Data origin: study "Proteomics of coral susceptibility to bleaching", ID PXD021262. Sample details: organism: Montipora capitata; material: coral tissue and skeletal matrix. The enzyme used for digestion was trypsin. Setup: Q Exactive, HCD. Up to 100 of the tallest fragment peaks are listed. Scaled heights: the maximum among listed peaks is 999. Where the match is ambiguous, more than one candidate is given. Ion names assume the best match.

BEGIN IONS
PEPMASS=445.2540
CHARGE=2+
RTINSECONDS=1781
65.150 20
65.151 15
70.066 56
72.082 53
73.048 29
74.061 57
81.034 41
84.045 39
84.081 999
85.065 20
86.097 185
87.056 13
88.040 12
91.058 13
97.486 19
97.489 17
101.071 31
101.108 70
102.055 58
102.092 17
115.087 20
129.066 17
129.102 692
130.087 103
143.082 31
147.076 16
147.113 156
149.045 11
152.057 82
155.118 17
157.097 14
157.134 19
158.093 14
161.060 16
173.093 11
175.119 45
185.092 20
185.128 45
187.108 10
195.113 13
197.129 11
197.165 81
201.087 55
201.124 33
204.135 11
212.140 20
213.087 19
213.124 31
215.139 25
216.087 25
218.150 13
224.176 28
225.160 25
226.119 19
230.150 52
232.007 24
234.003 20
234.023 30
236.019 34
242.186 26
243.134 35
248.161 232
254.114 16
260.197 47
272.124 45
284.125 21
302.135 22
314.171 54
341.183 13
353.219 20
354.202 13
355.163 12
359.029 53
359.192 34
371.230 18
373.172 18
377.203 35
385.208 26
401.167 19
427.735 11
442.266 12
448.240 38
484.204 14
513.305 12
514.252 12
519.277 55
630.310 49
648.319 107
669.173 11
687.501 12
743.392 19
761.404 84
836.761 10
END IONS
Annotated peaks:
y1 +K	147.11
y2 +T	248.16
y3 +E	377.20
y4 +A	448.24
y5 +A	519.28
y6 +E	648.32
y7 +I	761.40
b2 +KI	242.19
b3 +E	371.23
b4 +A	442.27
b5 +A	513.31
b7 +ET	743.39
y1-18	129.10
y1-17	130.09
y2-18	230.15
y3-18	359.19
y6-18	630.31
b2-18	224.18
b2-17	225.16
b3-18	353.22
b3-17	354.20
b4-17^2+	213.12
a1	101.11
int. EAA-18	254.11
int. EAA	272.12
int. AET-18	284.13
int. AET	302.14
int. IEA	314.17
int. AAET	373.17
int. IEAA	385.21
int. EAAE	401.17
immonium T	74.06
immonium E-18	84.05
immonium K-17	84.08
immonium L/I	86.10
immonium E	102.06
Best match: KIEAAETK
Estimated probability: 55%
Next best: KIAEAETK 15%
Neutral mass: 888.493 Da